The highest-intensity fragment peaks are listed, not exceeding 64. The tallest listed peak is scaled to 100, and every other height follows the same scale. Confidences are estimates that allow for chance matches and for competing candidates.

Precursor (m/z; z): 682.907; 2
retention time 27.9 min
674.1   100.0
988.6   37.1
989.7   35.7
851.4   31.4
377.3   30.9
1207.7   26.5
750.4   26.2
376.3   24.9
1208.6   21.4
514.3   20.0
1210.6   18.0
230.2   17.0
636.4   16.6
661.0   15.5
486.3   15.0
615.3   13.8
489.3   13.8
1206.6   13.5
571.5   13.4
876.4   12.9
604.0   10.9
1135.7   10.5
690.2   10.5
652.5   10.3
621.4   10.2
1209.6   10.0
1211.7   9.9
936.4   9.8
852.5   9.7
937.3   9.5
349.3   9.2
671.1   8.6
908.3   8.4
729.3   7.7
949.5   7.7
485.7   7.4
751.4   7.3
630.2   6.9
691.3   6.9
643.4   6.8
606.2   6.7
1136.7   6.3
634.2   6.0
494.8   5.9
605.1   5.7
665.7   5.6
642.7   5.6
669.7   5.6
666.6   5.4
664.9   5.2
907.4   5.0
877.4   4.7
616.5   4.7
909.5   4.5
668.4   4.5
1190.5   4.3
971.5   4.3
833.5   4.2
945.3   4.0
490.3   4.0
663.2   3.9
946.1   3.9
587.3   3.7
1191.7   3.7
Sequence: (+229.16)-FHTNFLK(+229.16)
Estimated probability: 99%
PTMs: a TMT 6/10/11-plex tag on the N-terminus and a TMT 6/10/11-plex tag on K7
Elemental formula: C60[13C]8H103N13[15N]2O14
Calculated monoisotopic mass: 1363.8018 Da
Explained intensity: 51%
Measured neutral mass: 1363.799 Da
Residues the ladder does not order: none
Ion assignments:
674.1   100.0 = parent-H2O²⁺
988.6   37.1 = y6
989.7   35.7 = unknown
851.4   31.4 = y5
377.3   30.9 = b1
1207.7   26.5 = unknown
750.4   26.2 = y4
376.3   24.9 = y1
1208.6   21.4 = unknown
514.3   20.0 = b2
1210.6   18.0 = unknown
230.2   17.0 = unknown
636.4   16.6 = y3
661.0   15.5 = unknown
486.3   15.0 = a2
615.3   13.8 = b3
489.3   13.8 = y2
1206.6   13.5 = unknown
571.5   13.4 = unknown
876.4   12.9 = b5
604.0   10.9 = unknown
1135.7   10.5 = unknown
690.2   10.5 = unknown
652.5   10.3 = unknown
621.4   10.2 = unknown
1209.6   10.0 = unknown
1211.7   9.9 = unknown
936.4   9.8 = unknown
852.5   9.7 = y5 13C
937.3   9.5 = unknown
349.3   9.2 = a1
671.1   8.6 = unknown
908.3   8.4 = unknown
729.3   7.7 = b4
949.5   7.7 = unknown
485.7   7.4 = unknown
751.4   7.3 = y4 13C
630.2   6.9 = unknown
691.3   6.9 = unknown
643.4   6.8 = unknown
606.2   6.7 = unknown
1136.7   6.3 = unknown
634.2   6.0 = unknown
494.8   5.9 = y6²⁺
605.1   5.7 = unknown
665.7   5.6 = unknown
642.7   5.6 = unknown
669.7   5.6 = unknown
666.6   5.4 = unknown
664.9   5.2 = unknown
907.4   5.0 = unknown
877.4   4.7 = b5 13C
616.5   4.7 = b3 13C
909.5   4.5 = unknown
668.4   4.5 = unknown
1190.5   4.3 = unknown
971.5   4.3 = unknown
833.5   4.2 = y5-H2O
945.3   4.0 = unknown
490.3   4.0 = y2 13C
663.2   3.9 = unknown
946.1   3.9 = unknown
587.3   3.7 = a3
1191.7   3.7 = unknown

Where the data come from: The sample was taken from Homo sapiens. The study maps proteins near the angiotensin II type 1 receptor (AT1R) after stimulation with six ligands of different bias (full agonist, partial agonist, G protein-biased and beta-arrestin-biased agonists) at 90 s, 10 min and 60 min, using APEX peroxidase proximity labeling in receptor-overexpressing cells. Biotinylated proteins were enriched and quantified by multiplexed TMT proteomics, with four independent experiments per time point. Conditions of this sample: material: cells (streptavidin-enriched proximity-labeled proteins); genotype: doxycycline-inducible AT1R-APEX overexpression; extract: biotin-streptavidin enrichment; method: TMT multiplexed labeling, Orbitrap. Enzymatic digestion was performed using trypsin. Fragmentation: CID. Fragment m/z values are accurate only to about 0.5.